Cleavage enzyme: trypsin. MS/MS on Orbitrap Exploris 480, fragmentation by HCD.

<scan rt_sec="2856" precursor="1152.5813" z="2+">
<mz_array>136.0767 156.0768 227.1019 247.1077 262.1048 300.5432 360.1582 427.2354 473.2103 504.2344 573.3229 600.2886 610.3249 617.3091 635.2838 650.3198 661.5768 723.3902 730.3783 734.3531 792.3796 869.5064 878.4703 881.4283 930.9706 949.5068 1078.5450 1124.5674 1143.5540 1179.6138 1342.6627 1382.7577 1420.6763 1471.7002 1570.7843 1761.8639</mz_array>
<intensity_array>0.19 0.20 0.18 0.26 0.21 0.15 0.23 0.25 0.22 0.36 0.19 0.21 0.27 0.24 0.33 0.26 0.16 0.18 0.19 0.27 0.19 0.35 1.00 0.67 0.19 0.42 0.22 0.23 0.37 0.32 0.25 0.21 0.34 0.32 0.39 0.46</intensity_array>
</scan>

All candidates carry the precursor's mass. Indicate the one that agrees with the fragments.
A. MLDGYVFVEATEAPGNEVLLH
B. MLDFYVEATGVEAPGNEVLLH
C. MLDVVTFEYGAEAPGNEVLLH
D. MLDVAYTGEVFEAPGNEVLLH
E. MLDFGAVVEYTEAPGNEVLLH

Choice E (MLDFGAVVEYTEAPGNEVLLH).

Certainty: 90%
Fragment assignments: Y immonium = 136.08, y1 = 156.08, b3 = 360.16, b6 = 635.28, b7 = 734.35, y8 = 878.47, y9 = 949.51, y10 = 1078.55, precursor-18^2+ = 1143.55, y12 = 1342.66, y13 = 1471.70, y14 = 1570.78